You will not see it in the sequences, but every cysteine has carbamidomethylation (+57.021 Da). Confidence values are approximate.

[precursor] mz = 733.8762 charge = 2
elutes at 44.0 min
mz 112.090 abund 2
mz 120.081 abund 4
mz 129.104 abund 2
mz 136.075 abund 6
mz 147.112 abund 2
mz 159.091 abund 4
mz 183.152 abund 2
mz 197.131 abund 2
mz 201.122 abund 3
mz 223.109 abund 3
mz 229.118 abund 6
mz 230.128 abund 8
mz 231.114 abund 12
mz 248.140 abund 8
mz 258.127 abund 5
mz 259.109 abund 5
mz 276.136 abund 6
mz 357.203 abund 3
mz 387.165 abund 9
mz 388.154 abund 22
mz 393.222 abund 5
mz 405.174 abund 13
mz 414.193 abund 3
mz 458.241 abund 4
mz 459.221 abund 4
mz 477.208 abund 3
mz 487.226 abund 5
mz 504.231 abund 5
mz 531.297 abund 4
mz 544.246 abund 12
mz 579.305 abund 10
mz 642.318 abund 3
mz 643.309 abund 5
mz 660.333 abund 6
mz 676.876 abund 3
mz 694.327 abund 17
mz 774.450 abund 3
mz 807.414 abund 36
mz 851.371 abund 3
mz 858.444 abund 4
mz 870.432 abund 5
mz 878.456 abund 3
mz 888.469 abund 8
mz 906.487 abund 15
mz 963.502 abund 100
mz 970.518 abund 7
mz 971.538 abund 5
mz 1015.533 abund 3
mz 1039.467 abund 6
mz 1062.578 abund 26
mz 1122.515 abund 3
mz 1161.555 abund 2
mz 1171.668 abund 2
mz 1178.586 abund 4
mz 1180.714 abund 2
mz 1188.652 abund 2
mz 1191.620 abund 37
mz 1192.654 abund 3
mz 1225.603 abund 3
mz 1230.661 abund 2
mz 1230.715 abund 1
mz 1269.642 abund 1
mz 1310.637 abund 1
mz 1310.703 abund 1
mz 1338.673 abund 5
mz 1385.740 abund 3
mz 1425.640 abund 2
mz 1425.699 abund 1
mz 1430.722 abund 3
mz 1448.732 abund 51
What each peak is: 120.081 [Imm-F], 159.091 [Imm-W], 201.122 [int EV-CO], 229.118 [int EV], 248.140 [a2], 258.127 [b2-H2O], 259.109 [b2-NH3], 276.136 [b2], 387.165 [b3-H2O], 388.154 [b3-NH3], 393.222 [y3], 405.174 [b3], 487.226 [b4-NH3], 544.246 [b5-NH3], 579.305 [y4], 642.318 [b6-H2O], 643.309 [b6-NH3], 660.333 [b6], 694.327 [y5], 807.414 [y6], 870.432 [b8-H2O], 888.469 [y7-H2O], 906.487 [y7], 963.502 [y8], 1062.578 [y9], 1191.620 [y10], 1338.673 [y11]
Peptide call: QFEVGVLDWFAR
Reliability: almost certain, 99%
Runners-up: n/a
Modified residues: none; Elemental formula: C70H99N17O18; Calculated mass: 1465.7354 Da; Precursor mass error: +1.7 ppm; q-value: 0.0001; Protein match: Serine decarboxylase (CEY00_Acc11579, A0A2R6R2Q8); Position in protein: 135-146; Taxon: Actinidia chinensis; Observed mass: 1465.738 Da

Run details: The sample under study is from Actinidia chinensis. Sample details: material: extracellular vesicles from pollen; treatment: germinated pollen; medium: germination medium (10% sucrose, boric acid, calcium nitrate). The peptides result from digestion with trypsin. Analysis was carried out on TripleTOF 6600.